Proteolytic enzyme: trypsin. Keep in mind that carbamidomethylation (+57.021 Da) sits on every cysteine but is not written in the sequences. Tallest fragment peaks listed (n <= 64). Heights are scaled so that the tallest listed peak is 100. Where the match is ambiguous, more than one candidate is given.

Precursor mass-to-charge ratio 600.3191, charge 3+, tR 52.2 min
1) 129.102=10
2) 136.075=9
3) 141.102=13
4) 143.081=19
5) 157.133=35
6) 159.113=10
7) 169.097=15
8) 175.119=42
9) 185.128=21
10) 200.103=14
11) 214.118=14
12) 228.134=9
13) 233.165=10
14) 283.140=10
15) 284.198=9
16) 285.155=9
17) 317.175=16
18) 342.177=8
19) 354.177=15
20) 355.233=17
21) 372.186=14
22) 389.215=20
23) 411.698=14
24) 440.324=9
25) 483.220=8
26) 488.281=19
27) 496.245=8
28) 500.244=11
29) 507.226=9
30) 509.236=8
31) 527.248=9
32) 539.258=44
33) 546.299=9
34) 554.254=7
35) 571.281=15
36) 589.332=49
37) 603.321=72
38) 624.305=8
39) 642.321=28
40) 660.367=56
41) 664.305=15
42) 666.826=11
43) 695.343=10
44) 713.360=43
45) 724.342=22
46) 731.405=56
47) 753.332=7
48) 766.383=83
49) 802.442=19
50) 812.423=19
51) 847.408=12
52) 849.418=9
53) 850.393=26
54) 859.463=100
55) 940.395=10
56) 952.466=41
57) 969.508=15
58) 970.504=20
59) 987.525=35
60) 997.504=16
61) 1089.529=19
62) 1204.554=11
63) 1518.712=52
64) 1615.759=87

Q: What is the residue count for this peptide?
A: Peptide length = 20 residues.

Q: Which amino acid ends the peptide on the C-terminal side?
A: Residue: arginine (R).

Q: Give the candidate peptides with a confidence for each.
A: AAAQSAAAAVQGAAATVVDR
Probability correct: 99%
Alternative assignments: none

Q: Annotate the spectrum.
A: y1 (175.119) | y3 (389.215) | y4 (488.281) | y5 (589.332) | y6 (660.367) | y7 (731.405) | y8 (802.442) | y9 (859.463) | y10 (987.525) | b2 (143.081) | b3 (214.118) | b4 (342.177) | b6 (500.244) | b7 (571.281) | b8 (642.321) | b9 (713.360) | b10 (812.423) | b12 (997.504) | y3-NH3 (372.186) | y10-H2O (969.508) | y10-NH3 (970.504) | b6-NH3 (483.220) | b7-NH3 (554.254) | b8-H2O (624.305) | b9-H2O (695.343) | AQ internal (200.103) | VQ internal (228.134) | VQG internal (285.155)

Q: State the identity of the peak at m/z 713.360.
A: At m/z 713.360: b9, corresponding to the first 9 residues (AAAQSAAAA), charge 1+.